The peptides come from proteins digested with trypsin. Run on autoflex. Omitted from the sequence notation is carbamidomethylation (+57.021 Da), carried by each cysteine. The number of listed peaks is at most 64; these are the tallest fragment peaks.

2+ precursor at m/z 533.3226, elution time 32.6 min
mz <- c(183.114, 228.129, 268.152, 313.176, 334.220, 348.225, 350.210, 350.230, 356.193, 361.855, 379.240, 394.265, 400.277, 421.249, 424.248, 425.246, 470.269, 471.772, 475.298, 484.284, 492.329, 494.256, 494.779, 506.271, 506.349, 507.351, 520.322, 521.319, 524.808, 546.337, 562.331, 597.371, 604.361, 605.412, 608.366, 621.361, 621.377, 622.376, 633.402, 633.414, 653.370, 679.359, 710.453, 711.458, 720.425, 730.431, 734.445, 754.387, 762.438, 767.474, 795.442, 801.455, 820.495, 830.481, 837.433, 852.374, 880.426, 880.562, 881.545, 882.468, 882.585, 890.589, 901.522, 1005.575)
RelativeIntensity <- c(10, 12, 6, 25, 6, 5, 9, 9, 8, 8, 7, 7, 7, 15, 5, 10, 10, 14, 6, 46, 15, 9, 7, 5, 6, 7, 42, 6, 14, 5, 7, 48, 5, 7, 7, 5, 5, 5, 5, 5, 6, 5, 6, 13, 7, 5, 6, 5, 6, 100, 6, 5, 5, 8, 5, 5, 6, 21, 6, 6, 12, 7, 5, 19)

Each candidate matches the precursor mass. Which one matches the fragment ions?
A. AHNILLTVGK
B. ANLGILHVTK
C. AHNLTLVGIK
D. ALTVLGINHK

The peptide is ANLGILHVTK (B). Matches among the b and y ions: 0 for A, 6 for B, 0 for C and 0 for D.

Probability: 99%
Explained peaks: 356.19 -> b4 | 484.28 -> y4 | 524.81 -> precursor-NH3++ | 597.37 -> y5 | 710.45 -> y6 | 767.47 -> y7 | 801.46 -> b8-NH3 | 880.56 -> y8 | 901.52 -> b9-H2O